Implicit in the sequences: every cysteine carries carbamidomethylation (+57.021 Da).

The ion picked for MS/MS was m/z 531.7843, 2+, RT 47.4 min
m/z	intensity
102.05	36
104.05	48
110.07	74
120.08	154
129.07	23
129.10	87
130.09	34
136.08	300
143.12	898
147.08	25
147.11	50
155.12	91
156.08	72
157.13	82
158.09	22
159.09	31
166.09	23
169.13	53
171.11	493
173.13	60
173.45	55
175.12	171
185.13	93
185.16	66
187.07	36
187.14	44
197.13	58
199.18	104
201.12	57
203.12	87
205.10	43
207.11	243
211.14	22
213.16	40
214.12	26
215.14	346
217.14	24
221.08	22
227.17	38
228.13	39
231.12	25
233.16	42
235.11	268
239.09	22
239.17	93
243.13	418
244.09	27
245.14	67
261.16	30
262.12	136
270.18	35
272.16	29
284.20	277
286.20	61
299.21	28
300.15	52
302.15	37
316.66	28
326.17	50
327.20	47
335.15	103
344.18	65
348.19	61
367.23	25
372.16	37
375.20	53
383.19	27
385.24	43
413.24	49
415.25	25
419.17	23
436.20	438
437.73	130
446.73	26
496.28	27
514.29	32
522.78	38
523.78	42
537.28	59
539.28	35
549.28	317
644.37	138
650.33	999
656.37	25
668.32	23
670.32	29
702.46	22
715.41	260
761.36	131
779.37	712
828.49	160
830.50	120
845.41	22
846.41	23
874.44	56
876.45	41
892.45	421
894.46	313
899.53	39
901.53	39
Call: GILETITCR - 99%
Formula: C44H79N13O15S; Calculated monoisotopic mass: 1061.5539 Da; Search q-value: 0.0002; Protein's organism: Escherichia coli; Measured neutral mass: 1061.554 Da; Order not fixed by the main ion series: G1-I2
Annotated peaks:
y5+ 650.33
a2+ 143.12
y6+ 779.37
b2+ 171.11
y3+ 436.20
y7+ 892.45
internal-LE 243.13
internal-TI 215.14
y4+ 549.28
b3+ 284.20
y1+ 175.12
y6-H2O+ 761.36
y7-H2O++ 437.73
internal-IL-CO 199.18
y2+ 335.15
internal-LET 344.18
internal-TI-H2O 197.13
y7-H2O+ 874.44
internal-LET-H2O 326.17
b4+ 413.24
internal-TI-CO 187.14
a4+ 385.24
internal-IL 227.17
precursor-H2O++ 522.78
immonium E 102.05
b5+ 514.29
y5-H2O++ 316.66
b5-H2O+ 496.28
y7++ 446.73
y3-NH3+ 419.17
y1-NH3+ 158.09

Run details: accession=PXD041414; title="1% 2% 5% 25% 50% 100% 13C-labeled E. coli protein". Source species: Escherichia coli. Recorded for this sample: material: cells; medium: M9 minimal medium with glucose; extract: TCA-acetone protein extract, FASP tryptic digest; treatment: 13C-glucose labelling; dose: 5% 13C atom abundance. The sample was digested using trypsin. Instrument: Orbitrap Fusion; fragmentation: HCD.